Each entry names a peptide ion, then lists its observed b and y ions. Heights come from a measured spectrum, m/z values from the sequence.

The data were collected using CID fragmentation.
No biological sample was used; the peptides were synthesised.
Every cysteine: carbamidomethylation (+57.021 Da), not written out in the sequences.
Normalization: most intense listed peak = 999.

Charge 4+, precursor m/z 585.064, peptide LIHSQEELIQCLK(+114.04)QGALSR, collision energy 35
<peaks>
1191.637 -> 20 = b10
1063.578 -> 90 = b9
982.007 -> 50 = b16^2
950.494 -> 450 = b8
946.488 -> 60 = b15^2
917.978 -> 110 = b14^2
879.962 -> 20 = y14^2
873.490 -> 10 = y7
853.948 -> 709 = b13^2
837.410 -> 190 = b7
815.441 -> 70 = y13^2
750.919 -> 380 = y12^2
742.055 -> 300 = y18^3
732.879 -> 260 = b12^2
721.712 -> 50 = b18^3
708.367 -> 70 = b6
704.360 -> 120 = y17^3
694.377 -> 999 = y11^2
692.702 -> 60 = b17^3
676.337 -> 180 = b11^2
658.674 -> 20 = y16^3
655.007 -> 140 = b16^3
637.835 -> 709 = y10^2
631.352 -> 719 = y6
629.663 -> 879 = y15^3
612.321 -> 370 = b14^3
596.322 -> 130 = b10^2
573.806 -> 330 = y9^2
569.635 -> 360 = b13^3
543.963 -> 40 = y13^3
532.293 -> 450 = b9^2
503.294 -> 779 = y5
500.949 -> 180 = y12^3
493.791 -> 190 = y8^2
475.751 -> 529 = b8^2
463.254 -> 370 = y11^3
451.266 -> 30 = b4
446.272 -> 150 = y4
437.249 -> 330 = y7^2
425.559 -> 160 = y10^3
419.209 -> 300 = b7^2
382.873 -> 20 = y9^3
375.235 -> 270 = y3
364.234 -> 30 = b3
354.687 -> 50 = b6^2
316.180 -> 150 = y6^2
290.166 -> 10 = b5^2
262.151 -> 120 = y2
252.150 -> 30 = y5^2
227.175 -> 30 = b2
</peaks>

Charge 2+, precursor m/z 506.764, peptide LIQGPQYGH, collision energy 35
<peaks>
857.452 -> 410 = b8
800.430 -> 60 = b7
786.353 -> 420 = y7
658.294 -> 769 = y6
637.367 -> 20 = b6
601.273 -> 180 = y5
450.222 -> 200 = y8^2
412.255 -> 130 = b4
393.680 -> 999 = y7^2
376.162 -> 90 = y3
355.234 -> 280 = b3
301.140 -> 20 = y5^2
252.614 -> 30 = y4^2
227.175 -> 270 = b2
213.098 -> 100 = y2
156.077 -> 390 = y1
</peaks>

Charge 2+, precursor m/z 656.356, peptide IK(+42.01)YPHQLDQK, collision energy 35
<peaks>
1165.600 -> 70 = b9
1037.542 -> 629 = b8
1028.516 -> 829 = y8
922.515 -> 80 = b7
865.453 -> 999 = y7
809.430 -> 70 = b6
768.400 -> 100 = y6
681.372 -> 60 = b5
631.341 -> 70 = y5
599.814 -> 200 = y9^2
583.304 -> 20 = b9^2
514.762 -> 70 = y8^2
503.282 -> 60 = y4
447.260 -> 350 = b3
390.198 -> 50 = y3
384.704 -> 50 = y6^2
284.197 -> 410 = b2
275.171 -> 140 = y2
</peaks>

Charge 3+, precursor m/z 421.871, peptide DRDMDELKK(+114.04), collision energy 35
<peaks>
875.356 -> 20 = b7
762.272 -> 200 = b6
746.404 -> 30 = y5
633.230 -> 280 = b5
631.377 -> 90 = y4
574.790 -> 999 = y8^2
518.203 -> 180 = b4
502.335 -> 330 = y3
496.740 -> 10 = y7^2
439.226 -> 60 = y6^2
438.182 -> 50 = b7^2
389.251 -> 440 = y2
387.162 -> 150 = b3
381.640 -> 170 = b6^2
373.706 -> 50 = y5^2
317.118 -> 110 = b5^2
316.192 -> 30 = y4^2
272.135 -> 30 = b2
251.671 -> 70 = y3^2
</peaks>

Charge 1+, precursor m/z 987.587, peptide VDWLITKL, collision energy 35
<peaks>
888.519 -> 20 = y7
856.493 -> 210 = b7
773.492 -> 999 = y6
728.398 -> 310 = b6
627.350 -> 589 = b5
587.413 -> 80 = y5
514.266 -> 619 = b4
474.329 -> 140 = y4
401.182 -> 290 = b3
361.245 -> 100 = y3
</peaks>

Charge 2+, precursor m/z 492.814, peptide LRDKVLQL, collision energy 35
<peaks>
853.525 -> 20 = b7
725.467 -> 609 = b6
715.435 -> 70 = y6
612.383 -> 250 = b5
600.408 -> 30 = y5
513.314 -> 100 = b4
472.313 -> 20 = y4
436.272 -> 999 = y7^2
427.266 -> 220 = b7^2
385.219 -> 90 = b3
373.245 -> 80 = y3
363.237 -> 90 = b6^2
306.695 -> 20 = b5^2
270.192 -> 70 = b2
260.160 -> 130 = y2
</peaks>

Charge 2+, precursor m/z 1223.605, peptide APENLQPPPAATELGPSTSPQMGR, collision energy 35
<peaks>
1921.944 -> 20 = y19
1858.918 -> 20 = b19
1793.885 -> 999 = y18
1696.832 -> 110 = y17
1599.780 -> 50 = y16
1486.754 -> 20 = b15
1431.690 -> 40 = y14
1429.732 -> 40 = b14
1360.653 -> 50 = y13
1316.648 -> 20 = b13
1259.605 -> 30 = y12
1187.605 -> 10 = b12
1130.562 -> 50 = y11
1086.558 -> 20 = b11
1018.018 -> 10 = y20^2
1017.478 -> 100 = y10
1015.521 -> 20 = b10
960.457 -> 60 = y9
897.446 -> 210 = y18^2
848.920 -> 20 = y17^2
776.372 -> 10 = y7
675.324 -> 20 = y6
653.325 -> 130 = b6
588.292 -> 30 = y5
525.267 -> 10 = b5
</peaks>

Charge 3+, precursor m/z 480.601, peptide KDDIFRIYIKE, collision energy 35
<peaks>
1164.641 -> 80 = b9
1051.557 -> 30 = b8
888.494 -> 10 = b7
821.488 -> 50 = y6
775.410 -> 30 = b6
665.387 -> 40 = y5
656.351 -> 999 = y10^2
646.872 -> 949 = b10^2
619.309 -> 30 = b5
598.837 -> 400 = y9^2
582.824 -> 220 = b9^2
552.303 -> 40 = y4
541.324 -> 310 = y8^2
526.282 -> 60 = b8^2
484.782 -> 20 = y7^2
472.240 -> 130 = b4
444.751 -> 80 = b7^2
411.248 -> 20 = y6^2
389.239 -> 60 = y3
388.208 -> 50 = b6^2
359.156 -> 70 = b3
333.197 -> 30 = y5^2
276.155 -> 100 = y2
244.129 -> 20 = b2
195.123 -> 20 = y3^2
148.060 -> 140 = y1
</peaks>

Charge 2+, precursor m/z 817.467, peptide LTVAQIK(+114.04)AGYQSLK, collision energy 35
<peaks>
1487.822 -> 140 = b13
1419.795 -> 20 = y12
1374.738 -> 50 = b12
1320.727 -> 130 = y11
1287.706 -> 160 = b11
1249.690 -> 270 = y10
1159.647 -> 160 = b10
1121.631 -> 500 = y9
1008.547 -> 999 = y8
996.584 -> 80 = b9
939.562 -> 320 = b8
868.525 -> 290 = b7
766.409 -> 999 = y7
760.925 -> 450 = y13^2
744.414 -> 180 = b13^2
710.401 -> 460 = y12^2
695.372 -> 699 = y6
687.872 -> 90 = b12^2
660.867 -> 500 = y11^2
644.356 -> 110 = b11^2
638.351 -> 200 = y5
626.387 -> 240 = b6
625.349 -> 130 = y10^2
580.327 -> 50 = b10^2
561.319 -> 80 = y9^2
513.303 -> 120 = b5
504.777 -> 40 = y8^2
475.287 -> 150 = y4
470.285 -> 20 = b8^2
385.245 -> 60 = b4
383.708 -> 30 = y7^2
347.229 -> 200 = y3
314.207 -> 20 = b3
260.197 -> 30 = y2
</peaks>

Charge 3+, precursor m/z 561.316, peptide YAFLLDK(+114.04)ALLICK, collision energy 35
<peaks>
1149.630 -> 10 = b9
1036.546 -> 30 = b8
768.418 -> 20 = b12^2
759.939 -> 70 = y12^2
724.421 -> 999 = y11^2
723.371 -> 40 = b6
717.433 -> 50 = y6
650.886 -> 100 = y10^2
646.396 -> 100 = y5
631.861 -> 20 = b10^2
608.344 -> 60 = b5
594.344 -> 150 = y9^2
575.319 -> 20 = b9^2
537.802 -> 90 = y8^2
533.312 -> 200 = y4
518.777 -> 20 = b8^2
495.260 -> 40 = b4
483.258 -> 20 = b7^2
480.289 -> 40 = y7^2
420.228 -> 150 = y3
382.176 -> 50 = b3
323.701 -> 20 = y5^2
307.143 -> 40 = y2
235.108 -> 90 = b2
</peaks>

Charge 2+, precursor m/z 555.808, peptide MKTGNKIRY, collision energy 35
<peaks>
979.568 -> 50 = y8
851.473 -> 999 = y7
773.434 -> 50 = b7
750.426 -> 350 = y6
693.404 -> 67 = y5
660.350 -> 50 = b6
579.361 -> 83 = y4
532.255 -> 183 = b5
490.288 -> 117 = y8^2
465.271 -> 400 = b8^2
451.266 -> 133 = y3
426.240 -> 316 = y7^2
418.212 -> 17 = b4
361.190 -> 83 = b3
338.182 -> 83 = y2
260.143 -> 233 = b2
182.081 -> 50 = y1
</peaks>

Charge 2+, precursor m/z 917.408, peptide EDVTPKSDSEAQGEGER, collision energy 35
<peaks>
1659.698 -> 20 = b16
1490.672 -> 20 = y14
1473.634 -> 40 = b14
1389.624 -> 380 = y13
1292.571 -> 40 = y12
1287.570 -> 20 = b12
1164.476 -> 390 = y11
1159.511 -> 10 = b11
1088.474 -> 30 = b10
1077.444 -> 110 = y10
962.417 -> 270 = y9
875.385 -> 50 = y8
872.400 -> 130 = b8
852.887 -> 130 = y16^2
795.374 -> 460 = y15^2
757.373 -> 30 = b7
746.343 -> 390 = y7
737.321 -> 20 = b14^2
695.316 -> 999 = y13^2
675.306 -> 40 = y6
670.341 -> 10 = b6
646.789 -> 80 = y12^2
644.289 -> 50 = b12^2
547.247 -> 110 = y5
490.226 -> 10 = y4
445.193 -> 10 = b4
361.183 -> 70 = y3
344.145 -> 20 = b3
</peaks>

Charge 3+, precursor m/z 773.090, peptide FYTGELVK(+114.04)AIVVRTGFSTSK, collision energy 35
<peaks>
1335.731 -> 10 = b11
1265.721 -> 30 = y12
1236.662 -> 40 = b10
1194.684 -> 10 = y11
1123.578 -> 10 = b9
1086.078 -> 120 = b19^2
1081.600 -> 30 = y10
1052.541 -> 60 = b8
1042.562 -> 40 = b18^2
1004.065 -> 999 = y18^2
992.039 -> 20 = b17^2
982.532 -> 40 = y9
953.541 -> 609 = y17^2
948.523 -> 140 = b16^2
925.031 -> 130 = y16^2
883.463 -> 50 = y8
874.988 -> 30 = b15^2
860.509 -> 400 = y15^2
846.478 -> 50 = b14^2
810.403 -> 40 = b7
803.967 -> 270 = y14^2
795.954 -> 50 = b13^2
754.433 -> 509 = y13^2
727.362 -> 80 = y7
717.903 -> 150 = b12^2
711.335 -> 100 = b6
668.369 -> 40 = b11^2
633.364 -> 170 = y12^2
626.314 -> 90 = y6
598.251 -> 80 = b5
597.846 -> 110 = y11^2
569.293 -> 50 = y5
562.293 -> 30 = b9^2
541.304 -> 180 = y10^2
491.769 -> 60 = y9^2
469.208 -> 20 = b4
442.235 -> 30 = y8^2
422.225 -> 20 = y4
412.187 -> 80 = b3
364.185 -> 30 = y7^2
335.193 -> 10 = y3
313.661 -> 40 = y6^2
311.139 -> 110 = b2
</peaks>

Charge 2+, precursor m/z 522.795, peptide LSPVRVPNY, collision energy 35
<peaks>
863.510 -> 20 = b8
844.468 -> 80 = y7
652.414 -> 50 = b6
648.346 -> 10 = y5
492.245 -> 20 = y4
466.253 -> 20 = y8^2
432.259 -> 30 = b8^2
422.737 -> 999 = y7^2
393.177 -> 40 = y3
201.123 -> 20 = b2
182.081 -> 20 = y1
</peaks>